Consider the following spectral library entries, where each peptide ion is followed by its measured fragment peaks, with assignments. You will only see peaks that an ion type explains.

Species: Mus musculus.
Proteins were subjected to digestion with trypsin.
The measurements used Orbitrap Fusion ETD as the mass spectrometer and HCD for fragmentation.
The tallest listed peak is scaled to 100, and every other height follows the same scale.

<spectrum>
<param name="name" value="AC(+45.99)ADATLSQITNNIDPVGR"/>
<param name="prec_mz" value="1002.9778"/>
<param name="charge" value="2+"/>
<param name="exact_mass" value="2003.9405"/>
<productMz>169.134 175.119 197.129 221.042 228.135 232.141 242.150 336.069 407.107 428.263 478.146 543.290 561.181 579.192 656.373 674.265 692.275 770.419 884.461 968.476 985.508 1098.591 1209.626 1226.649 1296.657 1313.684 1426.766 1527.810</productMz>
<abundance>5 10 5 8 8 14 4 6 13 100 4 22 12 6 5 10 5 8 15 4 44 32 6 17 7 57 21 12</abundance>
<ion>"internal PV-CO" "y(1)+" "internal PV" "b(2)+" "internal NI" "y(2)+" "internal QI" "internal C(+45.99)AD" "b(4)+" "y(4)+" "b(5)+" "y(5)+" "b(6)-H2O+" "b(6)+" "y(6)+" "b(7)-H2O+" "b(7)+" "y(7)+" "y(8)+" "y(9)-NH3+" "y(9)+" "y(10)+" "y(11)-NH3+" "y(11)+" "y(12)-NH3+" "y(12)+" "y(13)+" "y(14)+"</ion>
</spectrum>
Posterior probability: 98%

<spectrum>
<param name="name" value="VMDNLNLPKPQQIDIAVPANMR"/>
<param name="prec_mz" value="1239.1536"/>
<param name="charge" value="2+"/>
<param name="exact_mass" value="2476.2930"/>
<productMz>175.118 571.270 573.263 588.293 670.287 758.391 782.390 783.381 800.397 839.453 871.481 896.014 986.504 1066.576 1067.087 1099.600 1230.126 1452.763 1606.835 1677.915 1890.022</productMz>
<abundance>20 10 12 100 11 18 17 33 28 13 41 10 21 11 23 15 10 77 10 75 13</abundance>
<ion>"y(1)+" "y(5)-NH3+" "b(5)+" "y(5)+" "b(6)-NH3+" "y(7)+" "b(7)-H2O+" "b(7)-NH3+" "b(7)+" "y(15)++" "y(8)+" "y(16)++" "y(9)+" "y(19)++" "y(19)++ M+1" "y(10)+" "parent-H2O++" "y(13)+" "b(14)+" "y(15)+" "b(17)+"</ion>
</spectrum>
Posterior probability: 99%

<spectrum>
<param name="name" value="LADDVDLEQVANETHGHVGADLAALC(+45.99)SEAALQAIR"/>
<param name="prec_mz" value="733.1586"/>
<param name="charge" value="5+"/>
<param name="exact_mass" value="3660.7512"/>
<productMz>157.133 175.118 185.128 242.150 288.202 300.157 302.099 359.240 487.299 514.254 600.385 629.279 671.422 742.461 767.370 791.042 814.720 851.420 958.533 1094.005 1107.539 1150.535 1186.066 1186.568 1221.589 1222.089 1291.654</productMz>
<abundance>55 39 44 12 17 16 13 45 79 13 93 13 100 100 14 13 16 12 34 39 26 12 22 47 25 67 20</abundance>
<ion>"a(2)+" "y(1)+" "b(2)+" "internal LQ" "y(2)+" "b(3)+" "internal ADD" "y(3)+" "y(4)+" "b(5)+" "y(5)+" "b(6)+" "y(6)+" "y(7)+" "b(22)+++" "b(23)+++" "b(24)+++" "y(17)-NH3++" "y(9)+" "b(21)++" "y(10)+" "b(22)++" "b(23)++" "b(23)++ M+1" "b(24)++" "b(24)++ M+1" "y(12)+"</ion>
</spectrum>
Posterior probability: 99%

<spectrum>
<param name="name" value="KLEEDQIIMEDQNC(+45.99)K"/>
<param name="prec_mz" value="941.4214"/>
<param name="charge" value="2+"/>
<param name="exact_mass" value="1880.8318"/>
<productMz>129.102 147.112 296.110 410.155 521.187 538.211 615.289 653.241 728.349 743.354 782.284 785.362 839.421 856.441 913.327 932.429 932.916 969.523 1026.411 1082.575 1139.491 1229.607 1250.524 1267.562 1382.599 1640.684</productMz>
<abundance>83 29 23 23 24 53 40 36 22 25 36 29 23 62 100 28 25 55 90 40 33 17 30 26 26 25</abundance>
<ion>"y(1)-H2O+" "y(1)+" "y(2)+" "y(3)+" "y(4)-NH3+" "y(4)+" "b(5)+" "y(5)+" "b(12)-NH3++" "b(6)+" "y(6)+" "b(13)-NH3++" "b(7)-NH3+" "b(7)+" "y(7)+" "parent-H2O++" "parent-NH3++" "b(8)+" "y(8)+" "b(9)-H2O+" "y(9)+" "b(10)+" "y(10)-NH3+" "y(10)+" "y(11)+" "y(13)+"</ion>
</spectrum>
Posterior probability: 99%

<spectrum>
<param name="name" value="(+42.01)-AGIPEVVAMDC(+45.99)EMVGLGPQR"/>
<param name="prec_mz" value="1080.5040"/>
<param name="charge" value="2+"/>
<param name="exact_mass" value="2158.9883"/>
<productMz>175.119 256.166 284.160 326.171 399.225 400.231 425.241 457.252 496.278 510.264 570.339 609.331 610.325 627.356 708.398 726.425 779.436 857.466 986.501 1135.509 1250.536 1381.581 1452.618 1551.686 1876.828</productMz>
<abundance>19 25 28 100 11 25 45 58 32 12 13 18 13 64 18 20 14 15 13 29 58 48 71 40 29</abundance>
<ion>"y(1)+" "a(3)+" "b(3)+" "internal PEV" "internal EVVA" "y(3)+" "internal PEVV" "y(4)+" "internal PEVVA" "b(5)+" "y(5)+" "b(6)+" "y(6)-NH3+" "y(6)+" "b(7)+" "y(7)+" "b(8)+" "y(8)+" "y(9)+" "y(10)+" "y(11)+" "y(12)+" "y(13)+" "y(14)+" "y(17)+"</ion>
</spectrum>
Posterior probability: 99%

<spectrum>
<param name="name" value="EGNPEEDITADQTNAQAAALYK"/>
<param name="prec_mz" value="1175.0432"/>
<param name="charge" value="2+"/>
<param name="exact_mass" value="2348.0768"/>
<productMz>147.113 227.103 283.103 301.115 310.176 356.147 380.156 423.262 471.174 494.300 509.203 510.189 527.208 565.337 584.257 636.375 639.233 656.262 685.305 753.274 764.435 771.287 835.468 866.360 867.352 884.376 949.515 1016.482 1025.003 1025.502 1050.561 1161.586 1178.626 1179.623 1293.653 1364.688 1465.735 1578.809 1693.844 1694.846</productMz>
<abundance>10 42 17 16 31 35 10 29 88 33 22 14 10 38 25 39 18 10 13 25 23 25 16 13 10 24 26 12 13 22 33 15 23 25 58 66 100 17 16 20</abundance>
<ion>"y(1)+" "internal PE" "b(3)-H2O+" "b(3)+" "y(2)+" "internal PEE" "b(4)-H2O+" "y(3)+" "internal PEED" "y(4)+" "b(5)-H2O+" "b(5)-NH3+" "b(5)+" "y(5)+" "internal PEEDI" "y(6)+" "b(6)-NH3+" "b(6)+" "internal PEEDIT" "b(7)-H2O+" "y(7)+" "b(7)+" "y(8)+" "b(8)-H2O+" "b(8)-NH3+" "b(8)+" "y(9)+" "y(19)-NH3++" "y(19)++" "y(19)++ M+1" "y(10)+" "y(11)-NH3+" "y(11)+" "y(11)+ M+1" "y(12)+" "y(13)+" "y(14)+" "y(15)+" "y(16)+" "y(16)+ M+1"</ion>
</spectrum>
Posterior probability: 99%